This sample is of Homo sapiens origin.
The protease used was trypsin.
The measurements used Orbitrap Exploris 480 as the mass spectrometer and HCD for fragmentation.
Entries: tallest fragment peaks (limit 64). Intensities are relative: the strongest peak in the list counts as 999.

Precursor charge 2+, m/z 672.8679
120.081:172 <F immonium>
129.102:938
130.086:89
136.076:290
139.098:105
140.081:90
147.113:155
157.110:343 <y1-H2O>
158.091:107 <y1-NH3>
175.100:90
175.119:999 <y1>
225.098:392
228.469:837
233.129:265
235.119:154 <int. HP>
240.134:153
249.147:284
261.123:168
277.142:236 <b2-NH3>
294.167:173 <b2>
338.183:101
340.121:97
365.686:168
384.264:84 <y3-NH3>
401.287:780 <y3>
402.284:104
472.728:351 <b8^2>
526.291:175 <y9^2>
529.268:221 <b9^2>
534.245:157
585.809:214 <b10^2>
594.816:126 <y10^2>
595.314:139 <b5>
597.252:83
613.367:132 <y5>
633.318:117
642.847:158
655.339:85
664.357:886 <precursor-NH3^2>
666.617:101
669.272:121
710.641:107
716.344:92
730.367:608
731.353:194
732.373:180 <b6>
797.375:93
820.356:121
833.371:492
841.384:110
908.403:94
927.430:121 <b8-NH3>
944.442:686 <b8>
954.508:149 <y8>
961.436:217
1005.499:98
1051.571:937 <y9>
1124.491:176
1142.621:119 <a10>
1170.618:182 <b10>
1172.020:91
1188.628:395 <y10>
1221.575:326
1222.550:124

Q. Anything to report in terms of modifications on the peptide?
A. Nope.

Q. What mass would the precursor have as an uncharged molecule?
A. 1343.721 Da = 2 × (m/z − 1.00728).

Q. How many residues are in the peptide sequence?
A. It contains 11 residues.

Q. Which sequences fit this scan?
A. RHPGFHPDLLR
Posterior probability: 99%
Close rivals: none in contention

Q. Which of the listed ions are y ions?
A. y1, y3, y5, y8, y9 and y10.